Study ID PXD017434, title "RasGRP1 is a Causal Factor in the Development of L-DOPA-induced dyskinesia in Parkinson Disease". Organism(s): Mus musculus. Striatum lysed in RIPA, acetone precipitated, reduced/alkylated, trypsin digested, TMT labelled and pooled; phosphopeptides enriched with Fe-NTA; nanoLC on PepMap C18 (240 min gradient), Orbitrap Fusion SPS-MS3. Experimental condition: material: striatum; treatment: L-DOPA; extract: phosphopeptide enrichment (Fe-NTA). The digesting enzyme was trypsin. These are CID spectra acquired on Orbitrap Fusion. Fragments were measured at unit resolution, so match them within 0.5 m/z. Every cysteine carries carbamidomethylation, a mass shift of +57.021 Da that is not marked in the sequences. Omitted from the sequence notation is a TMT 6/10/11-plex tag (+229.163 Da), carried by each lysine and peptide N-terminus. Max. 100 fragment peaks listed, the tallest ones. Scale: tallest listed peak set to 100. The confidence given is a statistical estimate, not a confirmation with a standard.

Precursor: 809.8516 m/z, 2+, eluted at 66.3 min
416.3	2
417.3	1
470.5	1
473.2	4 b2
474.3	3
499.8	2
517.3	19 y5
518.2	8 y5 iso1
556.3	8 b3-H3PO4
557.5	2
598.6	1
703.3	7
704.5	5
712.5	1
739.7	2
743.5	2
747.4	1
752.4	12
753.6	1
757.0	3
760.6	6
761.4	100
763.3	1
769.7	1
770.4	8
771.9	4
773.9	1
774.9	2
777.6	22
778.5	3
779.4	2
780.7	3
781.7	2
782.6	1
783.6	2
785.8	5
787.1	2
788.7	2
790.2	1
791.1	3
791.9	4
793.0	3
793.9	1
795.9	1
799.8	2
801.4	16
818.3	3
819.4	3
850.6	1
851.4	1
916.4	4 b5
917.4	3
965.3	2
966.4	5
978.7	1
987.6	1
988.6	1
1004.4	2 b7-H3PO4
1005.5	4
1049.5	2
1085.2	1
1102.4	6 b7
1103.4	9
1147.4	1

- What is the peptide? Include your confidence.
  {"QDT(ph)FDADTPGSR": "very strong"}

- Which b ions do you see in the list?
  b2, b5 and b7.